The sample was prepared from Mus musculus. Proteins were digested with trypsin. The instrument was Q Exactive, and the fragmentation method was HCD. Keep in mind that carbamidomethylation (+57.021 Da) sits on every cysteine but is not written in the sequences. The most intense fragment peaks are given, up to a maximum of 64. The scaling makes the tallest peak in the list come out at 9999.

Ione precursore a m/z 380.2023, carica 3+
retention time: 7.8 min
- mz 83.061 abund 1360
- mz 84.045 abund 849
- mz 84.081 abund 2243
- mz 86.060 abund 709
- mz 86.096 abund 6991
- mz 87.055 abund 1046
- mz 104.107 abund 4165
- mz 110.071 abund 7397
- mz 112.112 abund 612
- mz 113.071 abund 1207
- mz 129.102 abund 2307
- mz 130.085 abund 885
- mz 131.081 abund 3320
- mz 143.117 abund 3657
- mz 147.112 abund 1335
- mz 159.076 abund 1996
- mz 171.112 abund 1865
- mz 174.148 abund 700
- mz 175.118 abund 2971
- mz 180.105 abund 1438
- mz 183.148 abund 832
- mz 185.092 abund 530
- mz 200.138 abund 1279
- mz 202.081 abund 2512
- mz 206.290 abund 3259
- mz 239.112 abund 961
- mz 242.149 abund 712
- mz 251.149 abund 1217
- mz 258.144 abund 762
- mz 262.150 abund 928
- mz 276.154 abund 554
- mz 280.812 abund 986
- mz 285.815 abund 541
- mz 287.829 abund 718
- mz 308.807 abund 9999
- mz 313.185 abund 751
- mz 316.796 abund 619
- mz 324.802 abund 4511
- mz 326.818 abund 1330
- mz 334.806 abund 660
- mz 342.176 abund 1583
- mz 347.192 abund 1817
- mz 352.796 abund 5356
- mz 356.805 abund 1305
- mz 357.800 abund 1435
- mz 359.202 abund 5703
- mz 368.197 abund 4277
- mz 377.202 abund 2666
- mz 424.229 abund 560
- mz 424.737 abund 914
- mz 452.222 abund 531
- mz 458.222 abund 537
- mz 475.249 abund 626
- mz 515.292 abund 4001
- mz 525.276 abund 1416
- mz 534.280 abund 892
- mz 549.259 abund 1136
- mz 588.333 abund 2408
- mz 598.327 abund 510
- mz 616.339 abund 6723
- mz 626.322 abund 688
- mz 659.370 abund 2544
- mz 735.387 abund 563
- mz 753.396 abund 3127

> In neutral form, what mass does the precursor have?
1137.585 Da [(m/z − 1.00728) × 3].

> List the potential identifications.
ASNLHTGVPSR
Reliability: 99%
Could also be: nothing close

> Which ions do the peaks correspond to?
175.118 (y1), 262.150 (y2), 359.202 (y3), 180.105 (y3^2), 515.292 (y5), 616.339 (y6), 753.396 (y7), 377.202 (y7^2), 534.280 (y10^2), 159.076 (b2), 342.176 (y3-NH3), 598.327 (y6-H2O), 735.387 (y7-H2O), 424.737 (y8-H2O^2), 525.276 (y10-H2O^2), 131.081 (a2), 185.092 (internal PS), 202.081 (internal SN), 239.112 (internal HT), 251.149 (internal LH), 258.144 (internal TGV), 452.222 (internal SNLH), 86.096 (imm(L/I)), 87.055 (imm(N)), 110.071 (imm(H))

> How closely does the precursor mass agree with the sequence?
Calc. m/z 380.2036, error -3.5 ppm.